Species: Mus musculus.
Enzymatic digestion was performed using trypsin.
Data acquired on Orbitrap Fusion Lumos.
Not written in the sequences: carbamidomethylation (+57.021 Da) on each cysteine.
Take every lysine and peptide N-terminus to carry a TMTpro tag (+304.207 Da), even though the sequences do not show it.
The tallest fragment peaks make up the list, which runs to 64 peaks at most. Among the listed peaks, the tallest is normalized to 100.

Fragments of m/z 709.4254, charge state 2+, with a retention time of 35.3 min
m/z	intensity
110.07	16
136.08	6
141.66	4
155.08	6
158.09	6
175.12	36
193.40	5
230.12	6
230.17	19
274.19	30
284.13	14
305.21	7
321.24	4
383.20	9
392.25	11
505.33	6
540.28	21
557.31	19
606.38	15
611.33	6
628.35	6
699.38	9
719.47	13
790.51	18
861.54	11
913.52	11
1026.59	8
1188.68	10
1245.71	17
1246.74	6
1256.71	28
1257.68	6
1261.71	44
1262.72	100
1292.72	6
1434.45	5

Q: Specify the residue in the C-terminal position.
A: Arginine, i.e. R.

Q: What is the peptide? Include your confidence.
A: SLTLAAPGEVR (confidence 99%)

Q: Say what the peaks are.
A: 155.08 internal PG, 158.09 y1-NH3, 175.12 y1, 274.19 y2, 284.13 internal PGE, 305.21 tag ion, 383.20 internal PGEV, 392.25 b1, 505.33 b2, 540.28 y5-NH3, 557.31 y5, 606.38 b3, 628.35 y6, 699.38 y7, 719.47 b4, 790.51 b5, 861.54 b6, 913.52 y9, 1026.59 y10

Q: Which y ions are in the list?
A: y1, y2, y5, y6, y7, y9 and y10.

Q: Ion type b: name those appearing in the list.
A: b1, b2, b3, b4, b5 and b6.

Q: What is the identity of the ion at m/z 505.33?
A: m/z 505.33, ion b2, the first 2 residues (SL), charge 1+.